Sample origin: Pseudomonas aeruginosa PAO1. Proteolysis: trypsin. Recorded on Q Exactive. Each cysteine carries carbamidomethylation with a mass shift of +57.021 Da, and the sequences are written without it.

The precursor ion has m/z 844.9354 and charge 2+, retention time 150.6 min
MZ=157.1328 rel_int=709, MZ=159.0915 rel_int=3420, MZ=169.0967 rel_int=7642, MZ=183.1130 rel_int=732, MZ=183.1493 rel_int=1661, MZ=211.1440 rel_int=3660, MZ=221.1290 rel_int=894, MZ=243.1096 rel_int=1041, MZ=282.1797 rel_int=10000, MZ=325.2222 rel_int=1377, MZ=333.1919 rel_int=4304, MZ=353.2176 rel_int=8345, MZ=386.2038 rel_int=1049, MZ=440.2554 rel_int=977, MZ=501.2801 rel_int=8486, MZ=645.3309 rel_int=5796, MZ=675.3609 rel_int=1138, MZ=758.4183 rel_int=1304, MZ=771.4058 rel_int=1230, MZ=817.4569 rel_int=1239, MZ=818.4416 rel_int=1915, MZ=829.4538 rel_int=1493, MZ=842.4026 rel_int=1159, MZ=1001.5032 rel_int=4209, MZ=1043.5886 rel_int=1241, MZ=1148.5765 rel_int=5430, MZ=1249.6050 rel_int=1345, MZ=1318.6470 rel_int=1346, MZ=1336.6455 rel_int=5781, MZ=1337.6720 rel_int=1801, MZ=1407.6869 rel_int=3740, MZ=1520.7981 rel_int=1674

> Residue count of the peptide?
The peptide is 17 residues long.

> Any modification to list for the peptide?
None to report.

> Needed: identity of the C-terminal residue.
The residue is lysine (K).

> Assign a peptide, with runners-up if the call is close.
1. APLASTFGDAIGSPAWK [0.99]

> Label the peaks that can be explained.
159.0915 imm W, 169.0967 b2, 183.1493 int(PL-CO), 211.1440 int(PL), 282.1797 b3, 325.2222 a4, 333.1919 y2, 353.2176 b4, 501.2801 y4, 645.3309 y6, 758.4183 y7, 829.4538 y8, 842.4026 b9-H2O, 1001.5032 y10, 1148.5765 y11, 1249.6050 y12, 1318.6470 y13-H2O, 1336.6455 y13, 1407.6869 y14

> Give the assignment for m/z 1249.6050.
The annotation at m/z 1249.6050 is y12, which stands for the last 12 residues (TFGDAIGSPAWK), charge 1+.

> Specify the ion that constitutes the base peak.
The annotation at m/z 282.1797 is b3, which stands for the first 3 residues (APL), charge 1+.

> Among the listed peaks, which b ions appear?
b2, b3 and b4.